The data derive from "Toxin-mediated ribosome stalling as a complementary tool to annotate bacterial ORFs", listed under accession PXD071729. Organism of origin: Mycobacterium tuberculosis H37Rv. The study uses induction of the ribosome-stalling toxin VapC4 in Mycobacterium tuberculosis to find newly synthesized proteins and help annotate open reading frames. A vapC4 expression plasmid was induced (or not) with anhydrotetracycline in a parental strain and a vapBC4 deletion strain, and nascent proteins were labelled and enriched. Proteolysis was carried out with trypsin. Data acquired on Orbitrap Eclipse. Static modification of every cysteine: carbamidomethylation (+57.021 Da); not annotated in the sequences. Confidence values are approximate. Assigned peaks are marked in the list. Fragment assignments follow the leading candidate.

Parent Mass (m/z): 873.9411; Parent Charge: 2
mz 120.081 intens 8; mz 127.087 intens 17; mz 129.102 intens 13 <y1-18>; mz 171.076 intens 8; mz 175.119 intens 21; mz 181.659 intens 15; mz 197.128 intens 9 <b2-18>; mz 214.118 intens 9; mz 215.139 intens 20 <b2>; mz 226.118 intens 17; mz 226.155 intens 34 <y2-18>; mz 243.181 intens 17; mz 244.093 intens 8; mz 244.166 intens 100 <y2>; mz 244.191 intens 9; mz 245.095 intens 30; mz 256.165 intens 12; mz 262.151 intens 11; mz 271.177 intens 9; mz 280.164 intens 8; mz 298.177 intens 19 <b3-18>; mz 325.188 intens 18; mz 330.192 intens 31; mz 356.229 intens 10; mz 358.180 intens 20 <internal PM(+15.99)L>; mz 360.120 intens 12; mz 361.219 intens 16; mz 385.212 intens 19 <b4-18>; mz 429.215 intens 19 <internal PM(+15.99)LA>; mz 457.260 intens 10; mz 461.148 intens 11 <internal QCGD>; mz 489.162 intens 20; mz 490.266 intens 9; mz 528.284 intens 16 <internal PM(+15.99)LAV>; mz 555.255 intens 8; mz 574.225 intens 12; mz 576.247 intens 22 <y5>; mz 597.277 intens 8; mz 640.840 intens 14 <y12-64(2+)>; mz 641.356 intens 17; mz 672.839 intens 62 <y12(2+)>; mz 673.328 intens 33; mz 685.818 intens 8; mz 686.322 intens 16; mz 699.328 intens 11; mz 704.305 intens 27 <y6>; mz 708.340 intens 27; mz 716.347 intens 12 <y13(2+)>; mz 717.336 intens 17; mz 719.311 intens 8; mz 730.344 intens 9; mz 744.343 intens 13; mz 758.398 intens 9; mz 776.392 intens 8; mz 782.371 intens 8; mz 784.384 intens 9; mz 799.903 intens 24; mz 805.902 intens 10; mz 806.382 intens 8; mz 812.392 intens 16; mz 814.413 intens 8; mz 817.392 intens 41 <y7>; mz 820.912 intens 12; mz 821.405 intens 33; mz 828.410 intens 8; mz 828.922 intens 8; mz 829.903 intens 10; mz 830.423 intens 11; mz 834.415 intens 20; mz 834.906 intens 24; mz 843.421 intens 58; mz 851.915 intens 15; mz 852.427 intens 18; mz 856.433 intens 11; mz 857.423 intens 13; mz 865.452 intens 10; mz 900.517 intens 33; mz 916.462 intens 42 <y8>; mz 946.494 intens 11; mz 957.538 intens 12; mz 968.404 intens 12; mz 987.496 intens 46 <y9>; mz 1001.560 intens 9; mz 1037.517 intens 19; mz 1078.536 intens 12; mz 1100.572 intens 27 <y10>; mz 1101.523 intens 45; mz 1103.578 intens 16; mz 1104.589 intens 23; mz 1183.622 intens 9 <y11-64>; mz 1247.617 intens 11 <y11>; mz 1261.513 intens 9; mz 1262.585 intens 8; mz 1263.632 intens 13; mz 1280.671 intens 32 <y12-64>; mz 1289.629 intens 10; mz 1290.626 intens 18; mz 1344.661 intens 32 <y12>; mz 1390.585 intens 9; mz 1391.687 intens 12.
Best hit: LTTSPM(+15.99)LAVLQCGDPK, high, 99%
PTMs: oxidation on M6
From protein: Probable peptidyl-prolyl cis-trans isomerase B (ppiB, P9WHW1)
Position in protein: 185-200
Residues the ladder does not order: L1-T2, C12-D14, P15-K16